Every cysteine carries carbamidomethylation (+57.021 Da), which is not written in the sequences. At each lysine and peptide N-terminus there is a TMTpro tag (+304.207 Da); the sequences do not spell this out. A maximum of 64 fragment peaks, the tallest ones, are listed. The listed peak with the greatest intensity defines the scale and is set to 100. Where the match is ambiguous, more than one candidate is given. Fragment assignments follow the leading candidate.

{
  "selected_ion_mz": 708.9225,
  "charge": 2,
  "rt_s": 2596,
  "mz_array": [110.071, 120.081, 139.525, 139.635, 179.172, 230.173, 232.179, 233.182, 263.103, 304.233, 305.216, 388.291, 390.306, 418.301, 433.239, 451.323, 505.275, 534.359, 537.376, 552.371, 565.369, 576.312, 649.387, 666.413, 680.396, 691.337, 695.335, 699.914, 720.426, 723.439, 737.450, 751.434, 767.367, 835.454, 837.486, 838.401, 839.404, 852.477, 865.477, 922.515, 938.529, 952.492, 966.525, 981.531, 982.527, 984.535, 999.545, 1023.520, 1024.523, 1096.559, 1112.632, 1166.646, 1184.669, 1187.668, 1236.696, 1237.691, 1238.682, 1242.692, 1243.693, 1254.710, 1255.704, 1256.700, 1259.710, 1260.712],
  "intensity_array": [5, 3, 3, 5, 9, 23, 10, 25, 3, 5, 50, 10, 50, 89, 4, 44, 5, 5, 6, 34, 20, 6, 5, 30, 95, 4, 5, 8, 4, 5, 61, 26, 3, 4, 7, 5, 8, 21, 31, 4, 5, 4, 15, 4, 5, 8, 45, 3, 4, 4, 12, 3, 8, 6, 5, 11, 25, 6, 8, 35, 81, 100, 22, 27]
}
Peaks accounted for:
451.323: y1
552.371: y2
666.413: y3
737.450: y4
852.477: y5
999.545: y6
418.301: b1
565.369: b2
680.396: b3
751.434: b4
865.477: b5
966.525: b6
534.359: y2-H2O
649.387: y3-NH3
720.426: y4-NH3
835.454: y5-NH3
981.531: y6-H2O
982.527: y6-NH3
390.306: a1
537.376: a2
723.439: a4
837.486: a5
938.529: a6
699.914: parent-H2O^2
263.103: internal FD
120.081: imm(F)
305.216: cleaved tag
Candidates, best first:
- IFDANTK | 90%
Bond coverage: 6 of 6 | Observed mass: 1415.830 Da | Order taken from the database: none

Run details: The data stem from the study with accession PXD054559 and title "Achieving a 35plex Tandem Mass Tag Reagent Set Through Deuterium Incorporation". The biological material was derived from Homo sapiens. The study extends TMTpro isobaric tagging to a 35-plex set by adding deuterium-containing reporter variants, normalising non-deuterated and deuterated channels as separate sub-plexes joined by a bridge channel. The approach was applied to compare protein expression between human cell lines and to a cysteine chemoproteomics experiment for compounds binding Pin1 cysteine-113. Sample details: material: cells. The proteins had been digested by trypsin. Fragmentation was carried out by HCD.